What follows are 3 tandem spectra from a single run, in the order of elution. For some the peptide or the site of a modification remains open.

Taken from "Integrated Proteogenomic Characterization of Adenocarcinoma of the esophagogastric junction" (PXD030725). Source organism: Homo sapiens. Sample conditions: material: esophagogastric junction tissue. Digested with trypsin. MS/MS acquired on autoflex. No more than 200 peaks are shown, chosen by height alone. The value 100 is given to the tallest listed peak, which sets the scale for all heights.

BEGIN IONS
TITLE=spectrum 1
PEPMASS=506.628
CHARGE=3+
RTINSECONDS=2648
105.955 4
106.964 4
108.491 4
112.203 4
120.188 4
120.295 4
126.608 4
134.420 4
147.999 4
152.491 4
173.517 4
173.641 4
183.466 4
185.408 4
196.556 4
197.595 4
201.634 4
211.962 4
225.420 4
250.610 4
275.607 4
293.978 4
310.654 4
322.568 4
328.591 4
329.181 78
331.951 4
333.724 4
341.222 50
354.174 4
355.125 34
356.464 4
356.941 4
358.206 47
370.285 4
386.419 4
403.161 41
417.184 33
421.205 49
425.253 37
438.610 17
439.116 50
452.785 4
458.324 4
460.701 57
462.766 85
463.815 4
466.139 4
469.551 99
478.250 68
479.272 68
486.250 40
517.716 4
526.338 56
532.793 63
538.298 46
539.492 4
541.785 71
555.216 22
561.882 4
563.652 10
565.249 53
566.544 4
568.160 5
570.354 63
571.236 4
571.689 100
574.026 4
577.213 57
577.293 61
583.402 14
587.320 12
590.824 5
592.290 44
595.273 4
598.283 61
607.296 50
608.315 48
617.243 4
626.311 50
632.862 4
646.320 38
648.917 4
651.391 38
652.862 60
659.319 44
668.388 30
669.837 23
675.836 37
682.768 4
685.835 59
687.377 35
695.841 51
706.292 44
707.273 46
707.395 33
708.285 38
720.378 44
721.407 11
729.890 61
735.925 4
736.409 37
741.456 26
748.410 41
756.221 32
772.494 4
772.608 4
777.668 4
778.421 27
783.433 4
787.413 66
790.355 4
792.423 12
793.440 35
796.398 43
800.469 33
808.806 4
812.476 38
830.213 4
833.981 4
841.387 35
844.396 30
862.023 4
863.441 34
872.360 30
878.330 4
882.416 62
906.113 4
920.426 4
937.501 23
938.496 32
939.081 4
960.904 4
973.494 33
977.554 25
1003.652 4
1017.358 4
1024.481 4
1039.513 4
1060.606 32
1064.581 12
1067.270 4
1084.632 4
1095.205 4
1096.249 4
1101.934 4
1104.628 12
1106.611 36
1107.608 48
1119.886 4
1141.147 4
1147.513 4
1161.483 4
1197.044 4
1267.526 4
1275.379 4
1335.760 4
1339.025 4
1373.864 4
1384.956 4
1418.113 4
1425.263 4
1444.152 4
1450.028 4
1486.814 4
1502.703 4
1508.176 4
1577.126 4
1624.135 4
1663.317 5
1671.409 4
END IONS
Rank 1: not identified

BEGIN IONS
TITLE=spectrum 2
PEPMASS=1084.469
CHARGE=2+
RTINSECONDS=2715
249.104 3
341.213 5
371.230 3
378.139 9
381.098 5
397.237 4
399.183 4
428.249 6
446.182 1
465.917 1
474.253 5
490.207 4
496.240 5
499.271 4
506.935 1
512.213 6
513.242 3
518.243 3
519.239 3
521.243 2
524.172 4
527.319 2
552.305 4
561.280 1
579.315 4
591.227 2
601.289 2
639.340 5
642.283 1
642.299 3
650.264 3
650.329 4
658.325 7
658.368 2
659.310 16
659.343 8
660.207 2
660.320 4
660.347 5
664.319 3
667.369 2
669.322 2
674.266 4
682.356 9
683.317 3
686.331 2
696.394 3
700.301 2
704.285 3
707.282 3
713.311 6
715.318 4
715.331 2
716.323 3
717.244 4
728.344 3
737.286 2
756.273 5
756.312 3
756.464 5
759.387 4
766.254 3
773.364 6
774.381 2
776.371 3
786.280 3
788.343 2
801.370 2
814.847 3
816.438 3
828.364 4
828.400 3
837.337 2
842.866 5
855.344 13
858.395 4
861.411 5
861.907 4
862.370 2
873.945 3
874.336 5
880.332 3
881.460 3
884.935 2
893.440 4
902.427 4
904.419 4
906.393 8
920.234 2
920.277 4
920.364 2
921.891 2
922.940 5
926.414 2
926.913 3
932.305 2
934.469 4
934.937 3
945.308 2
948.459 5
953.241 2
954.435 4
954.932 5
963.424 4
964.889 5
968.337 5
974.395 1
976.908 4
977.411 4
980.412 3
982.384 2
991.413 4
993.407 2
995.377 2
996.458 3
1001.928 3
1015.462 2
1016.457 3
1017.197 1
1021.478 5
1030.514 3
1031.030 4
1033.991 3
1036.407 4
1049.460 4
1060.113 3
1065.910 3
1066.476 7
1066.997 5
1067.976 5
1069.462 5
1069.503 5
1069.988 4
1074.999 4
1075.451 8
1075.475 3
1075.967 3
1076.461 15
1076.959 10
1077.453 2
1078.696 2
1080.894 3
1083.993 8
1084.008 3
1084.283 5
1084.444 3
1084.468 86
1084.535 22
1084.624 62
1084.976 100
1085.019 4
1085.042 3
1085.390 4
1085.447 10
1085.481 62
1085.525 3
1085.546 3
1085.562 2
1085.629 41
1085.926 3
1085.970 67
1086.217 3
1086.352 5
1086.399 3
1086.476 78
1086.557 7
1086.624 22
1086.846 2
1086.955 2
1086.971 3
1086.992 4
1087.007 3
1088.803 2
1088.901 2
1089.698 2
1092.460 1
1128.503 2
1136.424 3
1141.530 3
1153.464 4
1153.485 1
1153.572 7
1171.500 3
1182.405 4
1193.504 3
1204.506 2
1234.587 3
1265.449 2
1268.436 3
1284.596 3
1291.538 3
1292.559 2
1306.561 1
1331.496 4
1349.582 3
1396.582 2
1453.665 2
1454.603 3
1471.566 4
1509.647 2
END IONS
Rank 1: no peptide assigned

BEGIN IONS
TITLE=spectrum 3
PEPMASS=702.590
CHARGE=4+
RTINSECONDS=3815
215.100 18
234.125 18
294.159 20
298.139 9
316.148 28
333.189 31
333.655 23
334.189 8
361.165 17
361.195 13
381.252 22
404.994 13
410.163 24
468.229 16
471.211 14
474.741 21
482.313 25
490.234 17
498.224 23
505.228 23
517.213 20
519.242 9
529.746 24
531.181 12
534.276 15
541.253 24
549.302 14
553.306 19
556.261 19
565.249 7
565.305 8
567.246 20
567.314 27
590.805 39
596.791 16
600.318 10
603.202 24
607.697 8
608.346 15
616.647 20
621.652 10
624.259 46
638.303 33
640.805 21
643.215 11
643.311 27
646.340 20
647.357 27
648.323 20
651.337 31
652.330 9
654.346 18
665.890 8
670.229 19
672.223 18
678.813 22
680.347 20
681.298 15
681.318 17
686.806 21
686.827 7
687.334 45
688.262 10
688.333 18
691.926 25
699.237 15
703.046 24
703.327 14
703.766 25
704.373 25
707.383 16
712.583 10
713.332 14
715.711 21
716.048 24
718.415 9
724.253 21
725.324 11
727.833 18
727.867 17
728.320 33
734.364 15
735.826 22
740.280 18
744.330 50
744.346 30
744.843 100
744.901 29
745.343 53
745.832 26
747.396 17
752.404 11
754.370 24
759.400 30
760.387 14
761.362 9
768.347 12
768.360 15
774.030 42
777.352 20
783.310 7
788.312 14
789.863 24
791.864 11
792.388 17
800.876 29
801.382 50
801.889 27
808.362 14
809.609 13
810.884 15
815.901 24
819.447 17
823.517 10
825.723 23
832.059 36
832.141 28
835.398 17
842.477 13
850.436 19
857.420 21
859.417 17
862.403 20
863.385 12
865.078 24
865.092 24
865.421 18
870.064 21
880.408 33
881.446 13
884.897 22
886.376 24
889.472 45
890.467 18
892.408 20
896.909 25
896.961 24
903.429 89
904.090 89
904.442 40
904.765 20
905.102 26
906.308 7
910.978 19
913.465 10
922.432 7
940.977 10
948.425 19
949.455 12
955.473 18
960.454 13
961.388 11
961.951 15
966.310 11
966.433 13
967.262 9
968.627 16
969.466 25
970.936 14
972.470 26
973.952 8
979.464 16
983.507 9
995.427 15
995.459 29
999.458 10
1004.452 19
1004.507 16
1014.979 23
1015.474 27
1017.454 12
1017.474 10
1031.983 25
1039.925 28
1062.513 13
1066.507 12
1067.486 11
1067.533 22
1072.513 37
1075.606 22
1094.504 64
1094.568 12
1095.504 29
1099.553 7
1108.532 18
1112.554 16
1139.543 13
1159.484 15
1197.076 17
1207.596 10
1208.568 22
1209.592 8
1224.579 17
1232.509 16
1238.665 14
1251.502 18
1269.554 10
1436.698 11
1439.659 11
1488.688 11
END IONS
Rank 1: no peptide assigned